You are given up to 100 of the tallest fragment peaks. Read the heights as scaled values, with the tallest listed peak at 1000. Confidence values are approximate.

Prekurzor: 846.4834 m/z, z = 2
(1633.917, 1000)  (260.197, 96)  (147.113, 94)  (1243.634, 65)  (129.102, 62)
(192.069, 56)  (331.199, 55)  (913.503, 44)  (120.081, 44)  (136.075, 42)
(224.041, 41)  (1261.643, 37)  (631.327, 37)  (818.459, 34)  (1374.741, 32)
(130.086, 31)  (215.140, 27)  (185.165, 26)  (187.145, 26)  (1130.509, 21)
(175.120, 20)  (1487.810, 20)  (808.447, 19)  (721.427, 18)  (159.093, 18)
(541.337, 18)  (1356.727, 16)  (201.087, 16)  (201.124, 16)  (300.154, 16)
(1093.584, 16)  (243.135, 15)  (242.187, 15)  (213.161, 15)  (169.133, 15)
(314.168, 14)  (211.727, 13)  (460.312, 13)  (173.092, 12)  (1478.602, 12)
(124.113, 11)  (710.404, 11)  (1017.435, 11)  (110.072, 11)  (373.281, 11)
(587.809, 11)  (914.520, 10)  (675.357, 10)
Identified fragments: y1 147.11 | y2 260.20 | y3 373.28 | b2 243.14 | b3 300.15 | b5 541.34 | y1-H2O 129.10 | y1-NH3 130.09 | y2-H2O 242.19 | y7-NH3 818.46 | a2 215.14 | Y immonium 136.08
Top hit: Q(deam)IGKLQSTYIEGLLK [favoured]

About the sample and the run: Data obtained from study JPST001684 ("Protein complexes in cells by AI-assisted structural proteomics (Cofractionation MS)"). The sample derives from Bacillus subtilis subsp. subtilis str. 168. Sample conditions: strain: 168. The protease here was trypsin. Source instrument: Q Exactive.